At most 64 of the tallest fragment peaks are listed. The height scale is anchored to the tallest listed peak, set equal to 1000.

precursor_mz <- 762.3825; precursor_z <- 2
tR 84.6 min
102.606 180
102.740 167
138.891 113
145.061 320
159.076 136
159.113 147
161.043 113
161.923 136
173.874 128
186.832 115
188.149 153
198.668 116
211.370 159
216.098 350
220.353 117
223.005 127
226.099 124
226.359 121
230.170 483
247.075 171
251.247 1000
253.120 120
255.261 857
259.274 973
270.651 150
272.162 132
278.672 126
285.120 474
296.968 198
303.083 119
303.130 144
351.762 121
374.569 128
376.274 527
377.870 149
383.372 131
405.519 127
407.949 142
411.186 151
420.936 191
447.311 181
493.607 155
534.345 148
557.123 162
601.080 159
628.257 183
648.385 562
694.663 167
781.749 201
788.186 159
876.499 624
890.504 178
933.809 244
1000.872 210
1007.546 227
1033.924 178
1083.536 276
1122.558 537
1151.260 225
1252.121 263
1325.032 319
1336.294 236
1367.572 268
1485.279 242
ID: SGASVDMIDNSAK[TMT6plex] (0.99)
Elemental formula: C59[13C]4H107N16[15N]O24S
Share of listed intensity explained: 29%
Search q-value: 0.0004
Protein match: Uncharacterized protein (MGAL_10B005399, A0A8B6FD06)
Location: 420-432
Observed mass: 1522.750 Da
Fragment matches:
876.499: y_6
648.385: y_4
1122.558: y_8
376.274: y_1
230.170: cleaved tag
285.120: b_4-H2O
216.098: b_3
145.061: b_2
1007.546: y_7
447.311: y_2
534.345: y_3
303.130: b_4

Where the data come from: The material is from Mytilus galloprovincialis. Sample details: run type: fraction series; material: gills; mixed conditions: control, solvent control (acetone) and TDCPP 10 µg/L at 7 and 28 days; extract: high pH reversed-phase peptide fraction; fraction: fraction 1. The peptides result from digestion with trypsin. Which instrument? LTQ Orbitrap Elite.